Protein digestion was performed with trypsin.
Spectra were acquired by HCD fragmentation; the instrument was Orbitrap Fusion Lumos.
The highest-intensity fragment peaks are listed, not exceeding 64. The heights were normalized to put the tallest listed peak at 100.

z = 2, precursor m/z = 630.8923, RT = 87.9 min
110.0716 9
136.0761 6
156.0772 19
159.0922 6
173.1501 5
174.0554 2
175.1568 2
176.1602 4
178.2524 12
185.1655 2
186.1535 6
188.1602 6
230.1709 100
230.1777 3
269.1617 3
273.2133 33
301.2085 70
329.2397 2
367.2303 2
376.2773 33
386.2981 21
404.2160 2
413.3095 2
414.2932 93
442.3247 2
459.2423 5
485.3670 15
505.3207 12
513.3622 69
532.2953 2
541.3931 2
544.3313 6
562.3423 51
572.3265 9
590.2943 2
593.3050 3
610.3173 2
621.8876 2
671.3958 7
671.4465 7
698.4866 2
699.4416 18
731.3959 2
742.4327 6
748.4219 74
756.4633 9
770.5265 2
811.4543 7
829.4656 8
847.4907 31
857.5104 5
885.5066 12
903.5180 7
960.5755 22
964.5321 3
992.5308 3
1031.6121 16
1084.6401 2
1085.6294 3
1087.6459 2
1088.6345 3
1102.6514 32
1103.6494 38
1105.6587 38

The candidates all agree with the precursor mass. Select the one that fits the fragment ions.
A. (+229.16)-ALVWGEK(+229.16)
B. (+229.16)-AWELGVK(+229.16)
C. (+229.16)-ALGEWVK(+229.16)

A, namely (+229.16)-ALVWGEK(+229.16). Matched b and y fragment ions: 12 for A, 4 for B and 6 for C.

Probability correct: 0.99
Assigned peaks:
* 159.0922 = immonium W
* 230.1709 = whole tag
* 273.2133 = a(1)
* 301.2085 = b(1)
* 376.2773 = y(1)
* 386.2981 = a(2)
* 414.2932 = b(2)
* 485.3670 = a(3)
* 505.3207 = y(2)
* 513.3622 = b(3)
* 544.3313 = y(3)-H2O
* 562.3423 = y(3)
* 621.8876 = prec-H2O++
* 671.4465 = a(4)
* 699.4416 = b(4)
* 731.3959 = y(4)-NH3
* 748.4219 = y(4)
* 756.4633 = b(5)
* 847.4907 = y(5)
* 857.5104 = a(6)
* 885.5066 = b(6)
* 960.5755 = y(6)